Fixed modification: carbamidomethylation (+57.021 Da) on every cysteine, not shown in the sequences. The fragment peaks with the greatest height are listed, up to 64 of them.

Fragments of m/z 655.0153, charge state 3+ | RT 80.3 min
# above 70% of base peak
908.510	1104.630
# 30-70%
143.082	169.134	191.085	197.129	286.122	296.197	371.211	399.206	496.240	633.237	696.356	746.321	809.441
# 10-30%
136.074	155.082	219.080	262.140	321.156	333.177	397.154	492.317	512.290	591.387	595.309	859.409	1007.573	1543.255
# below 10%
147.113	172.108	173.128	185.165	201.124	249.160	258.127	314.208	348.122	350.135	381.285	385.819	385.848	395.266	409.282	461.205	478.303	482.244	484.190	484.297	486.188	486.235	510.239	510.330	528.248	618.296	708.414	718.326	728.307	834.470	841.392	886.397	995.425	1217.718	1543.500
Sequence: SMEPGMIIPVVITVYADK (high)
Backbone bonds with an ion: 14 of 17
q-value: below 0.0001
From protein: Large ribosomal subunit protein uL11 (rplK, A0A0B7GUF1)
Location: 49-66
Interpreted peaks: 1104.630 (y(10)), 908.510 (y(8)), 696.356 (y(6)), 809.441 (y(7)), 399.206 (int PGMI), 496.240 (y(4)), 296.197 (int PVV), 286.122 (int PGM), 197.129 (int PV), 746.321 (b(7)), 169.134 (int PV-CO), 633.237 (b(6)), 191.085 (a(2)), 595.309 (y(5)), 219.080 (b(2)), 859.409 (b(8)), 333.177 (y(3)), 512.290 (int PGMII), 1007.573 (y(9)), 155.082 (int PG), 136.074 (Y immonium), 262.140 (y(2)), 409.282 (int IPVV), 147.113 (y(1)), 201.124 (int TV), 348.122 (b(3)), 510.330 (int PVVIT), 350.135 (int YAD), 314.208 (int VIT), 484.190 (b(5)-H2O), 728.307 (b(7)-H2O), 173.128 (int TV-CO), 718.326 (a(7)), 1217.718 (y(11)), 841.392 (b(8)-H2O)

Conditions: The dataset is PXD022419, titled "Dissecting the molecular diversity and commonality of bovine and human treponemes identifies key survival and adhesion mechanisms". Sample conditions: organism: Treponema phagedenis; material: cell pellet. The protein sample was treated with trypsin for digestion. Mass spectrometer: Q Exactive.